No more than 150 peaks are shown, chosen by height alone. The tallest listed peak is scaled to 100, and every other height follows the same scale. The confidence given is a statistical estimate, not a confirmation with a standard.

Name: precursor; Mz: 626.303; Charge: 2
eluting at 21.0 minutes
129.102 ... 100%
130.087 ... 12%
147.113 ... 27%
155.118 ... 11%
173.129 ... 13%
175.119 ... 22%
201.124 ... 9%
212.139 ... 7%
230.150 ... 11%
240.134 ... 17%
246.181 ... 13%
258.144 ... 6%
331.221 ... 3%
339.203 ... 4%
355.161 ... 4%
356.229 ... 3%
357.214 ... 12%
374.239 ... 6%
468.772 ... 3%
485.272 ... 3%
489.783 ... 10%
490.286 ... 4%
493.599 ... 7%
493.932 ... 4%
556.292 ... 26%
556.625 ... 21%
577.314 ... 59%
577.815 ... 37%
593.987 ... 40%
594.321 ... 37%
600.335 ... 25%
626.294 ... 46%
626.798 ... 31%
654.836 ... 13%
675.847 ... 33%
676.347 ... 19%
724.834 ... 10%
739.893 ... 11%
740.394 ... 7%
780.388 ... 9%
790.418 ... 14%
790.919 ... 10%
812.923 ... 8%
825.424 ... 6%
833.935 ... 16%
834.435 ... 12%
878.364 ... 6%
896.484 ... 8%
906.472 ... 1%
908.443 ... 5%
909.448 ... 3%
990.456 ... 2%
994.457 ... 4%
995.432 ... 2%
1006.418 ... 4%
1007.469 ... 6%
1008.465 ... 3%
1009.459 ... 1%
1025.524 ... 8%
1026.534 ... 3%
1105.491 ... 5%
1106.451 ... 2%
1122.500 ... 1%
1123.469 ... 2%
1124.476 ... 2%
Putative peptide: KEVQS[Phospho]PEQVK [secure]
Calculated monoisotopic mass: 1250.5908 Da
Bonds covered: 7 of 9
Protein: Bcl-2-associated transcription factor 1 (Bclaf1, Q8K019)
Position in protein: 490-499
Organism: Mus musculus
Order taken from the database: K1-E2, P6-E7
Peak annotations:
  129.10 y1-H2O
  130.09 y1-NH3
  147.11 y1
  230.15 a2
  240.13 b2-H2O
  246.18 y2
  258.14 b2
  339.20 b3-H2O
  355.16 int. PEQ
  356.23 y3-H2O
  357.21 b3
  374.24 y3
  485.27 b4
  577.31 precursor-H3PO4++
  577.82 precursor-H3PO4++ iso1
  600.34 y5
  780.39 b7-H3PO4
  878.36 b7
  896.48 y8-H3PO4
  908.44 b8-H3PO4
  909.45 b8-H3PO4 iso1
  994.46 y8
  1006.42 b8
  1025.52 y9-H3PO4
  1026.53 y9-H3PO4 iso1
  1105.49 b9

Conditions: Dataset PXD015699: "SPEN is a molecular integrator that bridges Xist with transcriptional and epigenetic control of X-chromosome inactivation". The sample was obtained from Mus musculus. Recorded for this sample: material: nuclear extract; extract: GFP-trap immunoprecipitate. The protease used was trypsin. Spectra were recorded on Q Exactive HF-X using HCD fragmentation.